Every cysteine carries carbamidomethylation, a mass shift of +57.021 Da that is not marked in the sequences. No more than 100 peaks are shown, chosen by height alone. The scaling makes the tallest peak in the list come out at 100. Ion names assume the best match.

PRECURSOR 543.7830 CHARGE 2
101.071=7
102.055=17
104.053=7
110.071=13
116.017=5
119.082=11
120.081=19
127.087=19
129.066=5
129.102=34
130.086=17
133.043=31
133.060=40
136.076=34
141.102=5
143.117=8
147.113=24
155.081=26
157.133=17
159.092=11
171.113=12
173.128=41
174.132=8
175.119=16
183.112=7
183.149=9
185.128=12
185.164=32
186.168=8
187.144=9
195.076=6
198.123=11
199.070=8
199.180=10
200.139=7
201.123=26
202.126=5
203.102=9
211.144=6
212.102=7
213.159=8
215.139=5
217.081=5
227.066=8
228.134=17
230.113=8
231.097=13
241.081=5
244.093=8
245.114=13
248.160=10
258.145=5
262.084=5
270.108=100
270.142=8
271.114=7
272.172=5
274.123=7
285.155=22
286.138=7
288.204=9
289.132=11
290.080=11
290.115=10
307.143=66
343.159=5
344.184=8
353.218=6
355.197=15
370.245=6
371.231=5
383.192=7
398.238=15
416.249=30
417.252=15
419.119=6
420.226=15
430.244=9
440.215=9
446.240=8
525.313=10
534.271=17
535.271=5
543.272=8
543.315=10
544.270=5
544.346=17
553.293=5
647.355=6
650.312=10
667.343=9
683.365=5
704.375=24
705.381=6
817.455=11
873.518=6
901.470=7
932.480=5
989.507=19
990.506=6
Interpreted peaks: a2 (127.087); y1-H2O (129.102); y1-NH3 (130.086); imm C(cam) (133.043); y1 (147.113); b2 (155.081); b3 (270.108); b3 M+1 (271.114); internal GLN (285.155); internal GDL (286.138); y2-H2O (289.132); y2-NH3 (290.115); y2 (307.143); internal GDLG (343.159); y6-NH3 2+ (344.184); a4 (355.197); b4 (383.192); internal LGLN (398.238); y3 (420.226); b5 (440.215); y4 (534.271); y4 M+1 (535.271); b6 (553.293); y5 (647.355); b7-NH3 (650.312); b7 (667.343); y6 (704.375); y6 M+1 (705.381); y7 (817.455); y8 (932.480); y9 (989.507); y9 M+1 (990.506)
Rank 1: PGDLGLNICK - almost certain
Modified residues: only the fixed ones
Error: -2.3 ppm
Share of listed intensity explained: 43%
Neutral mass: 1085.551 Da

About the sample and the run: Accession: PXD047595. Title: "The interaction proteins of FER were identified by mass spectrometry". The sample was sourced from Arabidopsis thaliana. Conditions of this sample: genotype: FER-GFP transgenic; treatment: FER-GFP pull-down. Proteins were cut into peptides with trypsin. Instrument and fragmentation method: Q Exactive Plus, HCD.